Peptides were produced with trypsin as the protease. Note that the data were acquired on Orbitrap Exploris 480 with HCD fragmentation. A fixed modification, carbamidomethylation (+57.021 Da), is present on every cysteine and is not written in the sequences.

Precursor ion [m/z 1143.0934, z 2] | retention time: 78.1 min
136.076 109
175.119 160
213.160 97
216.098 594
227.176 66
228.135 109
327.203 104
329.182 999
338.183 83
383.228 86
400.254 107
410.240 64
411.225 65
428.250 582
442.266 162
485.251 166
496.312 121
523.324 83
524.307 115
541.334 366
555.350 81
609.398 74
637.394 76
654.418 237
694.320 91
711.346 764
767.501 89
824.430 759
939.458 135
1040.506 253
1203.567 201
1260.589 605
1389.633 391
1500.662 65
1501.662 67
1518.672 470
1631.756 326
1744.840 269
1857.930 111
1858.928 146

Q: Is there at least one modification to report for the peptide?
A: None to report.

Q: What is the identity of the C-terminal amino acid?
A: Arginine, R.

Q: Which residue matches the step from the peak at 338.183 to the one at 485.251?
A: Between the peaks lies a gap of 147.068, matching phenylalanine (F), for which the residue mass is 147.068.

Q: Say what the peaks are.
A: 329.182 = b3, 711.346 = y5, 824.430 = y6, 1260.589 = y10, 216.098 = b2, 428.250 = b4, 1518.672 = y12, 1389.633 = y11, 541.334 = b5, 1631.756 = y13, 1744.840 = y14, 1040.506 = y8, 654.418 = b6, 1203.567 = y9, 485.251 = y3, 175.119 = y1, 1858.928 = y15 13C, 939.458 = y7, 524.307 = b5-NH3, 1857.930 = y15, 228.135 = int(NL), 136.076 = immonium Y, 400.254 = a4, 327.203 = int(NLV), 213.160 = int(LV), 694.320 = y5-NH3, 767.501 = b7, 523.324 = b5-H2O, 338.183 = y2, 637.394 = b6-NH3, 1501.662 = y12-H2O 13C, 227.176 = int(IL), 1500.662 = y12-H2O, 411.225 = b4-NH3, 410.240 = b4-H2O

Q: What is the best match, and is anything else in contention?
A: TNLVILLEEGYTDLPEFYR (confidence 99%)

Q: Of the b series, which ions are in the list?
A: b2, b3, b4, b5, b6 and b7.

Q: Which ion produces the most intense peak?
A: m/z 329.182 = b3; the first 3 residues (TNL), charge 1+.